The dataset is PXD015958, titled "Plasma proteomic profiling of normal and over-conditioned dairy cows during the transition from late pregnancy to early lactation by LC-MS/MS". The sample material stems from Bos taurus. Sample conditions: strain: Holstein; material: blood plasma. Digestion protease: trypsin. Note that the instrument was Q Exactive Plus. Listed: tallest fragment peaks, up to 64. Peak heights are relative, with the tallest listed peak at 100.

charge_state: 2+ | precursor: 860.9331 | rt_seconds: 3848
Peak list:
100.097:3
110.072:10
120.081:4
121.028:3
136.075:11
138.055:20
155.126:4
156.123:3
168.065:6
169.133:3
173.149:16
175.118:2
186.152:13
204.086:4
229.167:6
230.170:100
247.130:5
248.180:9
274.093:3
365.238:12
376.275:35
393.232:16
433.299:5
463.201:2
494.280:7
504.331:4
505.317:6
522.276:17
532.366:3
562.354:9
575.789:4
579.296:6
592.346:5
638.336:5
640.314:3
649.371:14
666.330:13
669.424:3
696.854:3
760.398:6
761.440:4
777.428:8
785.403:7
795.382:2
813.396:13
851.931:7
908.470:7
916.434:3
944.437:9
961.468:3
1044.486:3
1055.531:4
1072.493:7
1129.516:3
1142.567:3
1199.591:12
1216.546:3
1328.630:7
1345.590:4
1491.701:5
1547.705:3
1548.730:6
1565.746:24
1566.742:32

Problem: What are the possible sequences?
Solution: [TMT6plex]-YEGSFMQGSEK[TMT6plex], probability 99%

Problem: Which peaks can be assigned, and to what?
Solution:
imm F 120.081
imm Y 136.075
intact tag 230.170
a1 365.238
y1 376.275
b1 393.232
a2 494.280
y2 505.317
b2 522.276
b3 579.296
y3 592.346
a4 638.336
y4 649.371
b4 666.330
y5-NH3 760.398
y5 777.428
a5 785.403
b5-H2O 795.382
b5 813.396
precursor-H2O++ 851.931
y6 908.470
b6 944.437
y7 1055.531
b7 1072.493
b8 1129.516
y8 1142.567
y9 1199.591
b9 1216.546
y10 1328.630
b10 1345.590

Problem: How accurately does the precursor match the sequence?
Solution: Referenced to the computed m/z of 860.9345, the error is -1.6 ppm.

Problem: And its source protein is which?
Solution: Complement component C6 (C6, Q29RU4), residues 429 to 439.

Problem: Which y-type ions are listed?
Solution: y1, y2, y3, y4, y5, y6, y7, y8, y9 and y10.